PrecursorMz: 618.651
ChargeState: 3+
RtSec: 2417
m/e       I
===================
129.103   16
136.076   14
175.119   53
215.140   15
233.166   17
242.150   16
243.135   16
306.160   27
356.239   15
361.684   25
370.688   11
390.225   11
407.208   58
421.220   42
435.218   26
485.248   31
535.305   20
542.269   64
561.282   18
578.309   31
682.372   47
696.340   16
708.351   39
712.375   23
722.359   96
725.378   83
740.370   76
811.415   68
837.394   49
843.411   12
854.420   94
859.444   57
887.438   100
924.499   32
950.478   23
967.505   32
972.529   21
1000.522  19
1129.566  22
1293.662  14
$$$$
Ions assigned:
ion	m/z
y1	175.119
LE-CO internal	215.140
LE internal	243.135
y2	306.160
b8-H2O++	361.684
b8++	370.688
y3	407.208
b9-H2O++	435.218
b5	485.248
b6	542.269
y4-NH3	561.282
y4	578.309
y5-NH3	708.351
a8	712.375
b8-H2O	722.359
y5	725.378
b8	740.370
y6-NH3	837.394
y6	854.420
a9	859.444
b9	887.438
y7-NH3	950.478
y7	967.505
a10	972.529
b10	1000.522
b11	1129.566
Best hit: ARAGEGPTFLEFK[Carbamyl]TMR
Conf.: highly likely, 90%
Bonds covered: 10 of 15; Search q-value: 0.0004; From protein: Putative Pyruvate dehydrogenase E1 component, subunit alpha (NITINOP_0949, A0A0S4KU64); Species: Candidatus Nitrospira; Neutral mass: 1852.931 Da; Residues whose order the peaks leave open: A1-E5, P7-T8

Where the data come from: Origin (species): Candidatus Nitrospira inopinata. The enzyme used for digestion was trypsin. MS/MS on Q Exactive HF, fragmentation by HCD.